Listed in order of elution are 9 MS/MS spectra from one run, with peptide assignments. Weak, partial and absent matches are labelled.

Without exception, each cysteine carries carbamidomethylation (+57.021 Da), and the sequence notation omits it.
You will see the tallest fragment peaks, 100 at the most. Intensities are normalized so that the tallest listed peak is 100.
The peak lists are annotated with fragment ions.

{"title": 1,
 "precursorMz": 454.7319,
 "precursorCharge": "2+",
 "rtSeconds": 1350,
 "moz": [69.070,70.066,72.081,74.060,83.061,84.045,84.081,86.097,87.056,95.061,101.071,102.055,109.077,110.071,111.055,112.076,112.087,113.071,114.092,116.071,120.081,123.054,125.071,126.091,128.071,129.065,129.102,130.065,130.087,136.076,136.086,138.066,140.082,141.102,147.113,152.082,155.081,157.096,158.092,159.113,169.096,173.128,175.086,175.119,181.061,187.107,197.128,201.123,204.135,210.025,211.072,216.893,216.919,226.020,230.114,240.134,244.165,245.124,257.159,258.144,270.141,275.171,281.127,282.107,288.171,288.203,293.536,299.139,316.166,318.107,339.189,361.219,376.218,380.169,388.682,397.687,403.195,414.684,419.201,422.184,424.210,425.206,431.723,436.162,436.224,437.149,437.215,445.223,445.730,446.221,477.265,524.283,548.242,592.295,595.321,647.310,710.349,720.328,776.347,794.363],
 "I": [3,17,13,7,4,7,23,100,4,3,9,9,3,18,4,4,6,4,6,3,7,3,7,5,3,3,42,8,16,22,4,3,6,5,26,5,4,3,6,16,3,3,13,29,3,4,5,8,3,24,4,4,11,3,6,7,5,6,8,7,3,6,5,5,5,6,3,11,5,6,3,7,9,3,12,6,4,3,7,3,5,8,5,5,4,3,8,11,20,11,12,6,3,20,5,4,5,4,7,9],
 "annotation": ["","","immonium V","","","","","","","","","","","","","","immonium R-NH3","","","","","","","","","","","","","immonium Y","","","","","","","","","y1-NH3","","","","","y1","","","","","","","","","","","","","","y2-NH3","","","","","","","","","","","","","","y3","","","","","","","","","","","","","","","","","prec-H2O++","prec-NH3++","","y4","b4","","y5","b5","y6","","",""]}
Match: (ac)-RDAYVSR 0.65

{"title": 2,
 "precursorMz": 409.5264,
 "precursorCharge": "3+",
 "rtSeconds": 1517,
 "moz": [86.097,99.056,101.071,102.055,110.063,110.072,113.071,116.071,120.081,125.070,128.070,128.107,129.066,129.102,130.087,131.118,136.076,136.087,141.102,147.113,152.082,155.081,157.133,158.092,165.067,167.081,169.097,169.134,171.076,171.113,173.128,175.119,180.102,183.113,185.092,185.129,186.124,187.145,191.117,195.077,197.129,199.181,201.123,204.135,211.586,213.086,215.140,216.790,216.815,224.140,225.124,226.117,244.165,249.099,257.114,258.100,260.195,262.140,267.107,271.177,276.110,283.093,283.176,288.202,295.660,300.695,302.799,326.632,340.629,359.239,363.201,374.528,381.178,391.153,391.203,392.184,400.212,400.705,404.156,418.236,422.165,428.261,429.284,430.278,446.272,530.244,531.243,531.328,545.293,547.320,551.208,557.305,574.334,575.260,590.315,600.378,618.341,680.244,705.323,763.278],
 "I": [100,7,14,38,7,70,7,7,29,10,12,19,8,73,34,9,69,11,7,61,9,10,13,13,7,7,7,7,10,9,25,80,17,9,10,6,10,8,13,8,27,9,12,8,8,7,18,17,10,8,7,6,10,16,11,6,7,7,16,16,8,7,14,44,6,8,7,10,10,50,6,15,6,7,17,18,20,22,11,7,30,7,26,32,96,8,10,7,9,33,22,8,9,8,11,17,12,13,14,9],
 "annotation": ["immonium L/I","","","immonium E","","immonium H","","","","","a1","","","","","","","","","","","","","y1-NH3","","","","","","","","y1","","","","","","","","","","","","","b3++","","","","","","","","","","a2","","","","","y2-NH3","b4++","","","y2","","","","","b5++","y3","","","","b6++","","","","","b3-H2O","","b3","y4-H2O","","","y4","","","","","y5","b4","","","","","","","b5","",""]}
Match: (+26)-EEHEETSAIR 0.80

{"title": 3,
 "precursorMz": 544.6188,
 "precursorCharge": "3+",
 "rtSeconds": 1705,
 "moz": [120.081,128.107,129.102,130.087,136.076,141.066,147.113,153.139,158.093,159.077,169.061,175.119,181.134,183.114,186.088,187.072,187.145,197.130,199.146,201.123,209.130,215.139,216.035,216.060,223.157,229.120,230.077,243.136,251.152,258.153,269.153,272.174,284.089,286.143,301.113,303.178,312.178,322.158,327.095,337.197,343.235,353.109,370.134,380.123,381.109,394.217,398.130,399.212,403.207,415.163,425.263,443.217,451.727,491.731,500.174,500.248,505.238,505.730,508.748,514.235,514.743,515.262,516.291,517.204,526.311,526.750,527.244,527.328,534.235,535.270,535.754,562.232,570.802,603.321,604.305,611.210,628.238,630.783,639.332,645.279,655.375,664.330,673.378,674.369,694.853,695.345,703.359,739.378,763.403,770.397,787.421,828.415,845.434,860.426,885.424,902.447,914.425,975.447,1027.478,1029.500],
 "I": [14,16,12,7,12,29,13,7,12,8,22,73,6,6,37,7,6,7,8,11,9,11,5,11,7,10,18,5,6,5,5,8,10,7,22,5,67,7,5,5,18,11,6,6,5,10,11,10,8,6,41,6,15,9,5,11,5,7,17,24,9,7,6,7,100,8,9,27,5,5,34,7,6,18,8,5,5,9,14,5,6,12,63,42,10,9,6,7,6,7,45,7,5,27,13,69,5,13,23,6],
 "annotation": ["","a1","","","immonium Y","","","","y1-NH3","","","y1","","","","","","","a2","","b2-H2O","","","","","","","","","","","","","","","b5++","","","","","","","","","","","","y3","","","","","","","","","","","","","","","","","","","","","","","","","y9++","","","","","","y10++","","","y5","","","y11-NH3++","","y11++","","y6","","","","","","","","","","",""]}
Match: (ac)-LAQHITYVHQHSR 0.35

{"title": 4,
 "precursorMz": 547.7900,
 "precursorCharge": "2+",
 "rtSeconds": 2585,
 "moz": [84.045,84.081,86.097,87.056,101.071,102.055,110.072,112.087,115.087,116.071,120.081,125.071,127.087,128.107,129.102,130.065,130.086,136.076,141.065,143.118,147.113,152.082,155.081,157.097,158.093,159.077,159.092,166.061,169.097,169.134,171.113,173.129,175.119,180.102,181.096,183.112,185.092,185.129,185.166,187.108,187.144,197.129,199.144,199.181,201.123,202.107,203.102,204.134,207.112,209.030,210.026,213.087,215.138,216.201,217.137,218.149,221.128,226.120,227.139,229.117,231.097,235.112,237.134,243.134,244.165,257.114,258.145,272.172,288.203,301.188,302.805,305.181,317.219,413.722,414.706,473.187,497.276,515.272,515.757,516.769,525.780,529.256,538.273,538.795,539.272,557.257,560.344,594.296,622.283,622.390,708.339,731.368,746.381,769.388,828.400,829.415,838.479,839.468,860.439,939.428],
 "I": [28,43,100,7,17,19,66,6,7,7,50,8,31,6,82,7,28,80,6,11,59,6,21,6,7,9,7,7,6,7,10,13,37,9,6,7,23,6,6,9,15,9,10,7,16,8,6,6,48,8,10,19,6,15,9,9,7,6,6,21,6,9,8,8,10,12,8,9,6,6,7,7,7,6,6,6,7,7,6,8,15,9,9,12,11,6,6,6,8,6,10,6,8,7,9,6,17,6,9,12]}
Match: no peptide assigned

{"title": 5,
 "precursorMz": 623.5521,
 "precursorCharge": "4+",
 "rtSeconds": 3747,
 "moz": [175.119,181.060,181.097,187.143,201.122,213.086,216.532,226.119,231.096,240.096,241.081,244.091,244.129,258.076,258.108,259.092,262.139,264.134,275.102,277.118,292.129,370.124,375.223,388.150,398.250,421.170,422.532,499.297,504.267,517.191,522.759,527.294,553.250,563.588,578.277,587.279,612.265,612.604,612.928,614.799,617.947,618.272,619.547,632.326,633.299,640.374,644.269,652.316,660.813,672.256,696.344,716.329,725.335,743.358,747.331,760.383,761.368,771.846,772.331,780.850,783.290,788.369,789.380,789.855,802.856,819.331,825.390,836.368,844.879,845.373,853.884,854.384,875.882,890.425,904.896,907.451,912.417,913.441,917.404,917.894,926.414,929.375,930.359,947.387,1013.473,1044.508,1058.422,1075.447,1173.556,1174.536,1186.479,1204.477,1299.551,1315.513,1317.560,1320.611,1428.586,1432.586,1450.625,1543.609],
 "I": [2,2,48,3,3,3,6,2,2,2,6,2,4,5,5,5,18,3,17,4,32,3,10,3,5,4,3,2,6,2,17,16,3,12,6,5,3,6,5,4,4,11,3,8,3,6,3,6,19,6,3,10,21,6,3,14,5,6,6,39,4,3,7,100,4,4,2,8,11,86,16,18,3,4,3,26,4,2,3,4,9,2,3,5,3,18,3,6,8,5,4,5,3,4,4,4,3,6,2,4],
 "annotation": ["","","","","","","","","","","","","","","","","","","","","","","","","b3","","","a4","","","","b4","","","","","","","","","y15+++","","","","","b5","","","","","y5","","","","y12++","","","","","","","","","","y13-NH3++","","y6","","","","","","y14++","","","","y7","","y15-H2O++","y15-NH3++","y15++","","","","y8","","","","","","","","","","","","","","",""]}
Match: RIQEITEQLDITTSEYEKEK with a calcium ion in place of two protons (+37.947 Da) (unlocalised) 0.40

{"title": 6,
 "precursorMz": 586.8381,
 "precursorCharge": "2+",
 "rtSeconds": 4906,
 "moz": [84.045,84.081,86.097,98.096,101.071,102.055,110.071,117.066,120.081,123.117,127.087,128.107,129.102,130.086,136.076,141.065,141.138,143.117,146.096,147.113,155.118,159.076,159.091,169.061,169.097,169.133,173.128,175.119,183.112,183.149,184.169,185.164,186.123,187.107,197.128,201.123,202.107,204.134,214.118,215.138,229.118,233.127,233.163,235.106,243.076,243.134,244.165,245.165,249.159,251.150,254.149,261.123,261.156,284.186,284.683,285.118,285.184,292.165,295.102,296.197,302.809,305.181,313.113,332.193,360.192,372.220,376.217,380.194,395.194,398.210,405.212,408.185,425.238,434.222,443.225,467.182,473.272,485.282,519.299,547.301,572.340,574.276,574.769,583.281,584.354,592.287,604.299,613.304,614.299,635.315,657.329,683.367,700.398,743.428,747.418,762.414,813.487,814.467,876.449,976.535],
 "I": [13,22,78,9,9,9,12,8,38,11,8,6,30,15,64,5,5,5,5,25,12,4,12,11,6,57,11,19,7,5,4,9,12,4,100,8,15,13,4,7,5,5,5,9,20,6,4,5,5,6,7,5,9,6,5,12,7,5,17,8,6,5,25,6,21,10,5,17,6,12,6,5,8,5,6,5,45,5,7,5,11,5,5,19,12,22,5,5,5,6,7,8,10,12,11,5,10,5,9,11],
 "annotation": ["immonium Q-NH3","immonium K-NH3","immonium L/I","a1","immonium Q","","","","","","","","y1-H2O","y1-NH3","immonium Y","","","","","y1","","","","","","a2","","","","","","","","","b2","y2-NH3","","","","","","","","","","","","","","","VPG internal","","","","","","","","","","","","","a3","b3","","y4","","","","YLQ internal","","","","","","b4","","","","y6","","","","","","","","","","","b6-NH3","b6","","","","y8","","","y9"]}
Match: (+26)-VAYLQVPGTAK 0.85
Modified residues: an acetaldehyde adduct on the N-terminus | Explained intensity: 46%

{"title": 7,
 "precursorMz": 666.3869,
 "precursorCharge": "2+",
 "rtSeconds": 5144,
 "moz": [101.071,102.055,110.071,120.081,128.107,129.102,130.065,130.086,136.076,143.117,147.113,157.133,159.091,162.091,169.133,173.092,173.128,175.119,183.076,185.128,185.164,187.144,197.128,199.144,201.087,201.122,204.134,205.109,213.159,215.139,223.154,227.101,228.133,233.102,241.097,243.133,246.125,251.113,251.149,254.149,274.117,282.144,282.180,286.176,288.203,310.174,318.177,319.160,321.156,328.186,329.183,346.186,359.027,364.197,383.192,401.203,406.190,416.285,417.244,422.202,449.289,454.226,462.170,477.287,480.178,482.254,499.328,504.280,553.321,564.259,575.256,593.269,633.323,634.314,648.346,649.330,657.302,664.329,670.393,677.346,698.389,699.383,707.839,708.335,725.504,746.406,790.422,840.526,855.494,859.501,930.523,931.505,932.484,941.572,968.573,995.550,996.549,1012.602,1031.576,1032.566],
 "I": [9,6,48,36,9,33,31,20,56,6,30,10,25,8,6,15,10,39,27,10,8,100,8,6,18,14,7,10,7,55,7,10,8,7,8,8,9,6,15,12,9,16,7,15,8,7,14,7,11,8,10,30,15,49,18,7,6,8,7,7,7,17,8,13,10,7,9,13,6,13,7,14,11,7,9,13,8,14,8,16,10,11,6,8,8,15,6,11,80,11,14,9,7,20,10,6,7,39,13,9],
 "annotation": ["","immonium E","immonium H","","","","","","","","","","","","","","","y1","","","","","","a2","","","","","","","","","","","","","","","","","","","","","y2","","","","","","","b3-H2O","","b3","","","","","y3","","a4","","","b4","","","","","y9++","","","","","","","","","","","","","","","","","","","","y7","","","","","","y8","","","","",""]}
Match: (+26)-ISHLPLVEELR 0.65

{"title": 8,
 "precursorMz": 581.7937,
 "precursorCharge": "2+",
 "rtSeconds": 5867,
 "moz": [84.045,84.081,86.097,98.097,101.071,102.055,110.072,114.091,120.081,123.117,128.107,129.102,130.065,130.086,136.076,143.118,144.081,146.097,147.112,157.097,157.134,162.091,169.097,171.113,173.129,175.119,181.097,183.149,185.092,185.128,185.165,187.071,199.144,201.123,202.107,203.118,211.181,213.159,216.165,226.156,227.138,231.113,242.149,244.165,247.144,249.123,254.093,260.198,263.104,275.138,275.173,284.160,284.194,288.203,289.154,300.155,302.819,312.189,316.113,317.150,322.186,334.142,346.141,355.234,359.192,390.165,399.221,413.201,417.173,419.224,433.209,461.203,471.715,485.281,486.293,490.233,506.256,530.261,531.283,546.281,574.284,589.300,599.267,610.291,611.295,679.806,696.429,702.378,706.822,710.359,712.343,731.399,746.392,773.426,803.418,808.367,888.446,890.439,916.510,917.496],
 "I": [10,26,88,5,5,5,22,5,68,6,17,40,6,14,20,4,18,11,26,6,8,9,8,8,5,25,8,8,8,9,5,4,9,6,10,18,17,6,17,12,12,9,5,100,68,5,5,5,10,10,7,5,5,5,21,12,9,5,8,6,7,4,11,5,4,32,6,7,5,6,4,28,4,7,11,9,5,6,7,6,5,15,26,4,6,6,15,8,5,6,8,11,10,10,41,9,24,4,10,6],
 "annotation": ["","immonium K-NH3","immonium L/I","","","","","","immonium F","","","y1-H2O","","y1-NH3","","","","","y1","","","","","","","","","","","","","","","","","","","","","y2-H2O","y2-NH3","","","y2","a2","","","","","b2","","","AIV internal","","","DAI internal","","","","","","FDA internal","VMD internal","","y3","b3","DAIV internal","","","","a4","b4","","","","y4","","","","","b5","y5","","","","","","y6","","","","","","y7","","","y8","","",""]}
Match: (+26)-TFDAIVMDPK 0.90
Modified residues: an acetaldehyde adduct on the N-terminus | Explained intensity: 49%

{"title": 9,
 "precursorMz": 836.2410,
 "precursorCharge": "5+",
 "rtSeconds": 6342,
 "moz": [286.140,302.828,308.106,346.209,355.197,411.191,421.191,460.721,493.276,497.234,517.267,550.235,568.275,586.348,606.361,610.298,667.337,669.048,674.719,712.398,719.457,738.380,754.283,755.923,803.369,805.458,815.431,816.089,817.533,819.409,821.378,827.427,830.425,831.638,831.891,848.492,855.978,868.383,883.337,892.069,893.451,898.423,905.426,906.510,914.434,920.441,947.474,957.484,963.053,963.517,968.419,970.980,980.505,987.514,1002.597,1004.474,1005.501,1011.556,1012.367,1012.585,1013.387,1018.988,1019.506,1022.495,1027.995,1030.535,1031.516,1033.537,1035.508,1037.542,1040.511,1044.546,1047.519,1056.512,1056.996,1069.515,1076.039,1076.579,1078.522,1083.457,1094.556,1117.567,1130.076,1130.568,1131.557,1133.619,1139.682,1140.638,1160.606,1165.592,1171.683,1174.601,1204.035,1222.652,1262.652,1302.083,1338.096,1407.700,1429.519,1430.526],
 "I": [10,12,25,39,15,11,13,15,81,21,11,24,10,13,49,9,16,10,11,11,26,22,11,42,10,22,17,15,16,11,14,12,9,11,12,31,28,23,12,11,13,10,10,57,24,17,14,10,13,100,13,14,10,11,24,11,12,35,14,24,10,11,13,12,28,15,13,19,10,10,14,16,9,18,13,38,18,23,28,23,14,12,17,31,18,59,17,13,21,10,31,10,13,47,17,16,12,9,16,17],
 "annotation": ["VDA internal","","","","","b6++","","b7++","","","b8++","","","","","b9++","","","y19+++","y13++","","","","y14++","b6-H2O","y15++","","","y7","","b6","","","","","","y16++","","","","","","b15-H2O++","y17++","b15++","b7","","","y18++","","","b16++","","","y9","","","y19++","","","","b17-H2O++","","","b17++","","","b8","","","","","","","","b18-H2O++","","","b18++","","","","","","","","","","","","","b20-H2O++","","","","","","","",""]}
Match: (ac)-HRPDLCVIWVDAHADINTPLTTVSGNIHGQPLSFLIK 0.30

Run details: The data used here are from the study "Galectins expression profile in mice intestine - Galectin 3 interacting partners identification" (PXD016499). The material is from Mus musculus. Sample details: strain: C57BL/6; material: jejunum enterocytes. Digestion enzyme: trypsin. The spectra were recorded with HCD fragmentation.